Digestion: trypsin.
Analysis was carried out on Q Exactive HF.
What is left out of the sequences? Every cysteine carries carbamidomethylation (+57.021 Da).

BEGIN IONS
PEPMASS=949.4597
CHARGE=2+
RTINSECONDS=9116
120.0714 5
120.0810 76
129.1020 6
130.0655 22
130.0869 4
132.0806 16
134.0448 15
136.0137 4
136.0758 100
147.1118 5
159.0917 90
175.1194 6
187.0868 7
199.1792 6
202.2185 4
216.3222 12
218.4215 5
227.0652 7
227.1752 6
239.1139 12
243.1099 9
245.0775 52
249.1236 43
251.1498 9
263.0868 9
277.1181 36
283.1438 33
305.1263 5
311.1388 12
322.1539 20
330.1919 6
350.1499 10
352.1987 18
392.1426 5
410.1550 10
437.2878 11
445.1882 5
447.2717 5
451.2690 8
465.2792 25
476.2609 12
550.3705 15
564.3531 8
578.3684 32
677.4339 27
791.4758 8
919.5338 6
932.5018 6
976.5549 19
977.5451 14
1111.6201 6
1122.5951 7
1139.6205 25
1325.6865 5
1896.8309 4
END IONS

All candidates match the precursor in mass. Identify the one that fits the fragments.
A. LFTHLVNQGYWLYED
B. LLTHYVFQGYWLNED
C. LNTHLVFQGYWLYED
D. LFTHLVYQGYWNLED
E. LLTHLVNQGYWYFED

(E)
Matched b and y ions by option: 2 for A, 4 for B, 2 for C, 2 for D and 12 for E.

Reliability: 99%
Marked peaks: 134.04: y1 | 263.09: y2 | 410.16: y3 | 227.18: b2 | 465.28: b4 | 578.37: b5 | 677.43: b6 | 791.48: b7 | 919.53: b8 | 976.55: b9 | 1139.62: b10 | 1325.69: b11 | 245.08: y2-H2O | 392.14: y3-H2O | 447.27: b4-H2O | 451.27: b8-H2O++ | 1122.60: b10-NH3 | 199.18: a2 | 437.29: a4 | 550.37: a5 | 1111.62: a10 | 239.11: internal-TH | 243.11: internal-NQ | 249.12: internal-FE-CO | 251.15: internal-HL | 277.12: internal-FE | 283.14: internal-YF-CO | 311.14: internal-YF | 322.15: internal-YW-CO | 350.15: internal-YW | 352.20: internal-LTH | 120.08: imm. F | 136.08: imm. Y | 159.09: imm. W